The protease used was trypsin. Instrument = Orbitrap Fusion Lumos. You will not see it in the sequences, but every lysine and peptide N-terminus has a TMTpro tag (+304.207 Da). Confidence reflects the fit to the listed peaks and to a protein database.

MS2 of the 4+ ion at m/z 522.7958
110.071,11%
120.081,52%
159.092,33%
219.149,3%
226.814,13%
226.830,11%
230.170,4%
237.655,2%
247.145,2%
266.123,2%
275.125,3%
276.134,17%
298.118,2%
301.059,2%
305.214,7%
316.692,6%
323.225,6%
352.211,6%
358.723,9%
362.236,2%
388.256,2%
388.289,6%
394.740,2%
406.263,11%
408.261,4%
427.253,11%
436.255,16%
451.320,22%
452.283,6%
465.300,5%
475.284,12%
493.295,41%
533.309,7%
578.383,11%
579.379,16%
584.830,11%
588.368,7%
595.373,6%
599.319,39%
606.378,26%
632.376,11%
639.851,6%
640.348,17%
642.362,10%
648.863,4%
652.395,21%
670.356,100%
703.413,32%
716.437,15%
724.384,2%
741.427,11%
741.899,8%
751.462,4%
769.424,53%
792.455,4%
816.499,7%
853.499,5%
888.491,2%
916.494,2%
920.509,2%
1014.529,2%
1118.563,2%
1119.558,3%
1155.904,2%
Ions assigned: y1 +K 451.320, y2 +Q 579.379, y3 +H 716.437, y3++ 358.723, y4 +H 853.499, y4++ 427.253, y6++ +W[Oxidation]I 584.830, y7++ +Q 648.863, y8++ +W 741.899, b1 +T 406.263, b2 +S 493.295, b3 +I 606.378, b4 +W 792.455, b5 +Q 920.509, y7-NH3++ 640.348, b2-H2O 475.284, b3-H2O 588.368, a2 465.300, a3 578.383, imm H 110.071, imm W 159.092, tag ion 305.214
Proposed peptide: TSIWQW[Oxidation]IHHQK (medium)
Precursor neutral mass: 2087.154 Da